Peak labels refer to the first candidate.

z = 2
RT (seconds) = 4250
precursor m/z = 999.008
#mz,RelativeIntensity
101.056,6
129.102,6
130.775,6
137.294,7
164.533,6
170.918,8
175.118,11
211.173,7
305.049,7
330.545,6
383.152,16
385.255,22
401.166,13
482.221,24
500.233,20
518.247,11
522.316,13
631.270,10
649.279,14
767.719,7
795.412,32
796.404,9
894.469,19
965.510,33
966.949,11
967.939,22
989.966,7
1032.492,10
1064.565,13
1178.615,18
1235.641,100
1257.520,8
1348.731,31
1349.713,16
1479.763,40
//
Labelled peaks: 175.118 -> y1 +R | 385.255 -> y3 +PI | 522.316 -> y4 +H | 795.412 -> y7 +GSE | 894.469 -> y8 +V | 965.510 -> y9 +A | 1064.565 -> y10 +V | 1178.615 -> y11 +N | 1235.641 -> y12 +G | 1348.731 -> y13 +I | 1479.763 -> y14 +M | 518.247 -> b5 | 649.279 -> b6 +M | 1032.492 -> b10 | 401.166 -> b4-H2O | 500.233 -> b5-H2O | 631.270 -> b6-H2O
Candidate: ETSTVMIGNVAVGSEHPIR (almost certain)
Share of listed intensity explained: 70% | Backbone bonds with an ion: 11 of 18 | Protein match: 4-hydroxy-3-methylbut-2-en-1-yl diphosphate synthase (ferredoxin), chloroplastic (AXG93_4874s1380, A0A176WGN2) | Location: 96-114 | Species: Marchantia polymorpha | Residues the ladder does not order: E1-V5, G13-E15, P17-I18

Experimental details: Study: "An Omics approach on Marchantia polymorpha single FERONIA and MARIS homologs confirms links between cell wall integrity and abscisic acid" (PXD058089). The biological source of the sample is Marchantia polymorpha. The sample: run type: fraction series; material: thallus with rhizoids; pooled conditions: Tak-1, Tak-2, Mpfer-1, Mpmri-1; extract: strong cation exchange fractionation; fraction: SCX fraction 8. Digestion enzyme: trypsin. The instrument was Q Exactive Plus, and the fragmentation method was HCD.